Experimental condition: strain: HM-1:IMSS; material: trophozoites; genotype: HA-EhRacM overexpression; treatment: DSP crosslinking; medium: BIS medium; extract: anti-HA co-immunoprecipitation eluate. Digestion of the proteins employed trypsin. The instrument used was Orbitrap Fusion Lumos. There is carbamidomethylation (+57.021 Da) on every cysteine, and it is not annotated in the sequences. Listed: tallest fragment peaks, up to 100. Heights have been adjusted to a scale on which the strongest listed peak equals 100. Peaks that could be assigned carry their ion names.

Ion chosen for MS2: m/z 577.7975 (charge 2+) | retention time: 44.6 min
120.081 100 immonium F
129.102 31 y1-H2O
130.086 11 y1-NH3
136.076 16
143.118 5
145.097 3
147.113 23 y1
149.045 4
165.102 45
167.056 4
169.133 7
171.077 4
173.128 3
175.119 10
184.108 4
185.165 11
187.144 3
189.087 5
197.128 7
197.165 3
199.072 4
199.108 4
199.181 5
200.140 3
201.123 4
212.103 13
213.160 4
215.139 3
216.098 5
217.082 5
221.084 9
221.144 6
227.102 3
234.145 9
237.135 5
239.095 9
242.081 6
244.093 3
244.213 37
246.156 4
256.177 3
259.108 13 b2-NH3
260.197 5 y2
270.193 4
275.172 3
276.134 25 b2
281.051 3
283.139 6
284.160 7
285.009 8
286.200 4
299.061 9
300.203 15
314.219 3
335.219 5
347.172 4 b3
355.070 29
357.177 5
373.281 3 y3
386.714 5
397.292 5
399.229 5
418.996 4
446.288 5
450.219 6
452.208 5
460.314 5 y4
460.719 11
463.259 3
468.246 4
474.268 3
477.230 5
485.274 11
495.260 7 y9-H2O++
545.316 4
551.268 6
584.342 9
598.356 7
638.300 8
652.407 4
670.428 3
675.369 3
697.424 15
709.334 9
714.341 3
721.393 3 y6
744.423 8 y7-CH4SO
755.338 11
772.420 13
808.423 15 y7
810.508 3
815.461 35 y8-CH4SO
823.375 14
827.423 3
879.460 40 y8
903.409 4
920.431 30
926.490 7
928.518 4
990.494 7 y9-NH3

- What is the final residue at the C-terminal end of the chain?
  K, that is, lysine.

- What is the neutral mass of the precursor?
  It comes to 1153.580 Da, via (m/z − 1.00728) × 2.

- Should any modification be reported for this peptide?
  Yes, the peptide is modified: oxidation on M6.

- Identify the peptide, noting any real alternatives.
  - FQASNM[+15.9949]SLLK | 99%
Looks chimeric with: VIKENLLPNASTSESK [z=3] - b2 213.160, y2 234.145, y4 450.219, y5 551.268, b5 584.342, y6 638.300, b6 697.424, y7 709.334, b7 810.508, y8 823.375, y9 920.431